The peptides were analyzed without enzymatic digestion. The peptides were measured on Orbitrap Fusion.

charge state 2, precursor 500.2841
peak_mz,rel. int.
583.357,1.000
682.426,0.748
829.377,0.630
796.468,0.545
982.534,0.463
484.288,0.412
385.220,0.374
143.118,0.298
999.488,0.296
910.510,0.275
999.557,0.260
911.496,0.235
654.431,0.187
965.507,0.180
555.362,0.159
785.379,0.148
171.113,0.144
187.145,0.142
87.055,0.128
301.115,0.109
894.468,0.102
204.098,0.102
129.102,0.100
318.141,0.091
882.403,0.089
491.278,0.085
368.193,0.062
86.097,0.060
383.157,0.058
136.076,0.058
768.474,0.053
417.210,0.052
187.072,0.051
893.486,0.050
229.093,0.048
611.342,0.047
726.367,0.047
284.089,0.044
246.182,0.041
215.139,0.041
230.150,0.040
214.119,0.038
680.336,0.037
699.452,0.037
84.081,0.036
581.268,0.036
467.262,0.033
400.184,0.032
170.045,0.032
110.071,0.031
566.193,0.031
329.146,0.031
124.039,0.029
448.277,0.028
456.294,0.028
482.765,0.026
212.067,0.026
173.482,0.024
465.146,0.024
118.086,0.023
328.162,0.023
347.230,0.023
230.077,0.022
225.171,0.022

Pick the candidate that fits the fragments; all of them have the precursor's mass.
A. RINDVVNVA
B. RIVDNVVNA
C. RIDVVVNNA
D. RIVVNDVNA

Choice C (RIDVVVNNA). Ion types: b and y; matched: 1 for A, 4 for B, 9 for C and 3 for D.

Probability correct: 99%
Fragment annotation: 204.098: y2+; 318.141: y3+; 417.210: y4+; 385.220: b3+; 484.288: b4+; 583.357: b5+; 682.426: b6+; 796.468: b7+; 910.510: b8+; 187.072: y2-NH3+; 301.115: y3-NH3+; 400.184: y4-NH3+; 368.193: b3-NH3+; 467.262: b4-NH3+; 893.486: b8-NH3+; 456.294: a4+; 555.362: a5+; 654.431: a6+; 768.474: a7+; 491.278: precursor-H2O++; 999.557: precursor+; 214.119: internal-VN; 229.093: internal-NN; 328.162: internal-VNN; 86.097: imm(L/I); 87.055: imm(N)
Probable co-eluting peptide: AVCDYTTKV/2 at m/z 500.24, with 118.086: y1+; 171.113: b2+; 246.182: y2+; 347.230: y3+; 448.277: y4+; 611.342: y5+; 726.367: y6+; 829.377: y7+; 882.403: b8+